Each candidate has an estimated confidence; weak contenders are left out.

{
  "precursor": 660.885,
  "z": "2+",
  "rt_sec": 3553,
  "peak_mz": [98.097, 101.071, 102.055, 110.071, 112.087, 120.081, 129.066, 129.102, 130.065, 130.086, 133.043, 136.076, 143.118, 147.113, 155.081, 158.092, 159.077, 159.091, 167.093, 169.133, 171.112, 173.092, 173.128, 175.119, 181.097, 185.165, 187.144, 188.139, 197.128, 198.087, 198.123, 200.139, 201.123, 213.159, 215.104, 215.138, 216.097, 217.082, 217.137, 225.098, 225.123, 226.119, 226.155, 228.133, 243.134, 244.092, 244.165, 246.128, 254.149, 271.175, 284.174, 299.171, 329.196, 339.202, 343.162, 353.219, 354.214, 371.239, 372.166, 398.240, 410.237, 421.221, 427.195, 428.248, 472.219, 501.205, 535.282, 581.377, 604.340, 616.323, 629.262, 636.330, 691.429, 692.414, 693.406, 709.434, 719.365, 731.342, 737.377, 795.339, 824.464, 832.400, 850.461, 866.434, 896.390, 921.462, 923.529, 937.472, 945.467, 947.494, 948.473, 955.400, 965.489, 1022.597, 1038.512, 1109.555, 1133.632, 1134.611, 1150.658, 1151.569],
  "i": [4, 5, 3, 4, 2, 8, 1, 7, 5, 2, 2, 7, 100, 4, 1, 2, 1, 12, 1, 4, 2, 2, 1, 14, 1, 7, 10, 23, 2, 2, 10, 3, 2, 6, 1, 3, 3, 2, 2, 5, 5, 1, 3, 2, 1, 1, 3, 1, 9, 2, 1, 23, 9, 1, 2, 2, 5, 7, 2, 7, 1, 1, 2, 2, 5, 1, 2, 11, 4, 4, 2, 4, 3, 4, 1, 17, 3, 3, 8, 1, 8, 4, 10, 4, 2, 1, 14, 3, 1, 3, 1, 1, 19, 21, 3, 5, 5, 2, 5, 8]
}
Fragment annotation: [(175.12, "y1 +R"), (371.24, "y3 +PV"), (581.38, "y5 +PL"), (709.43, "y6 +Q"), (824.46, "y7 +D"), (923.53, "y8 +V"), (1022.60, "y9 +V"), (1150.66, "y10 +Q"), (171.11, "b1 +(cam)-L"), (299.17, "b2 +Q"), (398.24, "b3 +V"), (158.09, "y1-NH3"), (354.21, "y3-NH3"), (692.41, "y6-NH3"), (1133.63, "y10-NH3"), (143.12, "a1"), (271.18, "a2"), (169.13, "int(PV-CO)"), (197.13, "int(PV)"), (198.12, "int(QP-CO)"), (200.14, "int(QV-CO)"), (215.10, "int(VD)"), (216.10, "int(DQ-CO)"), (226.12, "int(QP)"), (228.13, "int(QV)"), (244.09, "int(DQ)"), (339.20, "int(QPL)"), (343.16, "int(VDQ)"), (101.07, "immonium Q"), (112.09, "immonium R-NH3")]
First choice: (cam)-LQVVDQPLPVR, high, 90%
PTMs: carbamidomethylation on the N-terminus
Elemental formula: C59H101N17O17
Calculated monoisotopic mass: 1319.7561 Da
Explained intensity: 50%
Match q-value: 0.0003
Species: Homo sapiens
Measured neutral mass: 1319.755 Da
Residues the ladder does not order: P7-L8, P9-V10

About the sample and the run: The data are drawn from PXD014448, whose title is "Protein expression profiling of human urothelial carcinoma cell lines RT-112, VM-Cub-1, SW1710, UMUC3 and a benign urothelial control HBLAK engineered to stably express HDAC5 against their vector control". Source organism: Homo sapiens. Proteins were digested with trypsin. Spectra were acquired by HCD fragmentation; the instrument was Q Exactive.